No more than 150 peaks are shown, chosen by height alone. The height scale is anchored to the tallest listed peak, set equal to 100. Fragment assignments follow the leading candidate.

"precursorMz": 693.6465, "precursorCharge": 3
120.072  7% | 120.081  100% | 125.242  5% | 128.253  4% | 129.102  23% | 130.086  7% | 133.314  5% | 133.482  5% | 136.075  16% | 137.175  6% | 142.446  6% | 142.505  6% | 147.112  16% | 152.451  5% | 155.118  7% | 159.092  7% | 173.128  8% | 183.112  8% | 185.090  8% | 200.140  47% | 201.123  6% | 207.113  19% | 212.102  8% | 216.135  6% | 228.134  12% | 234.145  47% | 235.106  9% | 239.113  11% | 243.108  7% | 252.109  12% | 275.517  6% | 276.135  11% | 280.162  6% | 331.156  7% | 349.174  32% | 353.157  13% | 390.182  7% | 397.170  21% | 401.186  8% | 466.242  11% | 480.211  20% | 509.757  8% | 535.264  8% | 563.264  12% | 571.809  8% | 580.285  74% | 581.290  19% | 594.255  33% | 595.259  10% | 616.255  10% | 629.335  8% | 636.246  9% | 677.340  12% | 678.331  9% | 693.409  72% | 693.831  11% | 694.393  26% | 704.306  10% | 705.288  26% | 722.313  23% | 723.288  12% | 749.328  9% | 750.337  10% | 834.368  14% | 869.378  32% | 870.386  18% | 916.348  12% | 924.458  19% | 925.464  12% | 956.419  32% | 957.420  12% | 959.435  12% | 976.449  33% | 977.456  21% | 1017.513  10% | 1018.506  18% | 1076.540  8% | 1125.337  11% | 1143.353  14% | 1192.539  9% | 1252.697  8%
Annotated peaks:
147.112	y1 +K
234.145	y2 +S
349.174	y3 +N[Deamidated]
480.211	y4 +M
594.255	y5 +N
722.313	y6 +Q
869.378	y7 +F
956.419	y8 +S
750.337	y13(2+)
228.134	b2 +NL
466.242	b4 +TH
580.285	b5 +N
677.340	b6 +P
976.449	b9 +PSD
129.102	y1-18
130.086	y1-17
216.135	y2-18
331.156	y3-18
704.306	y6-18
705.288	y6-17
563.264	b5-17
959.435	b9-17
1192.539	b11-18
200.140	a2
185.090	int(PS)
207.113	int(FS-28)
212.102	int(NP)
235.106	int(FS)
239.113	int(TH)
243.108	int(QN)
252.109	int(HN)
276.135	int(FQ)
353.157	int(THN)
397.170	int(PPSD)
120.081	immonium F
581.290	b5 iso1
595.259	y5 iso1
870.386	y7 iso1
957.420	y8 iso1
977.456	b9 iso1
Putative peptide: NLTHNPPSDFSFQNMN[Deamidated]SK (near certain, 99%)
PTMs: deamidation on N16
Monoisotopic mass: 2077.9164 Da
Explained intensity: 66%
Backbone bonds with an ion: 13 of 17
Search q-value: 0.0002
Protein: Serine/threonine-protein kinase 38-like (STK38L, Q9Y2H1)
Location: 249-266
Protein's organism: Homo sapiens
Measured neutral mass: 2077.918 Da
Residues whose order the peaks leave open: N1-L2, T3-H4, P7-D9

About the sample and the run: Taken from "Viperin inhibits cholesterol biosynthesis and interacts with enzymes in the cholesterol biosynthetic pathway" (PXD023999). The sample comes from Homo sapiens. The sample: strain: HEK293T; material: cells; genotype: 3x-FLAG-viperin overexpression; treatment: anti-FLAG pull-down; extract: anti-FLAG immunoprecipitation. The digest was prepared with trypsin. Instrument: Orbitrap Fusion, HCD.